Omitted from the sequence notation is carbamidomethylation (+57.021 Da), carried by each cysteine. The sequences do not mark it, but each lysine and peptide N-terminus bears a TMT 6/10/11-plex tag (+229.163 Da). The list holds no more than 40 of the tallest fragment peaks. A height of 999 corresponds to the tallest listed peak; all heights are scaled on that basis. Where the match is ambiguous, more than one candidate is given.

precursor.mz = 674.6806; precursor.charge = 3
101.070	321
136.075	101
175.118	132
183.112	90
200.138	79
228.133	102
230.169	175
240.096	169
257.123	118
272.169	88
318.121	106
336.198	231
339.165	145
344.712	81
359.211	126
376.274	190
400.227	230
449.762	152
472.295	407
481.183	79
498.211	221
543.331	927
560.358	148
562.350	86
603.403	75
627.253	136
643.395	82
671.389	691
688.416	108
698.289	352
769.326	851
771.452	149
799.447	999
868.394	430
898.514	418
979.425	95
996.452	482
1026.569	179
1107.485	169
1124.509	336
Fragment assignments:
* 101.070 = immonium Q
* 136.075 = immonium Y
* 175.118 = y1
* 200.138 = internal-QV-CO
* 228.133 = internal-QV
* 230.169 = intact tag
* 257.123 = internal-QQ
* 318.121 = y2-NH3
* 359.211 = b1
* 472.295 = b2
* 481.183 = y3-NH3
* 498.211 = y3
* 543.331 = b3
* 627.253 = y4
* 643.395 = a4
* 671.389 = b4
* 698.289 = y5
* 769.326 = y6
* 771.452 = a5
* 799.447 = b5
* 868.394 = y7
* 898.514 = b6
* 979.425 = y8-NH3
* 996.452 = y8
* 1026.569 = b7
* 1107.485 = y9-NH3
* 1124.509 = y9
Possible identities:
- ELAQQVQQVAAEYCR, firm, 99%
Intensity explained: 82%
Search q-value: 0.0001
Protein: Probable ATP-dependent RNA helicase DDX5 (DDX5, A0ABI7ZW51)
Order taken from the database: Y13-C14

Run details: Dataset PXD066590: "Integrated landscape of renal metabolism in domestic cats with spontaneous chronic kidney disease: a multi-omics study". Derived from Felis catus. Recorded for this sample: material: kidney cortex. Peptides were produced with trypsin as the protease. Instrument for these spectra: Orbitrap Fusion Lumos.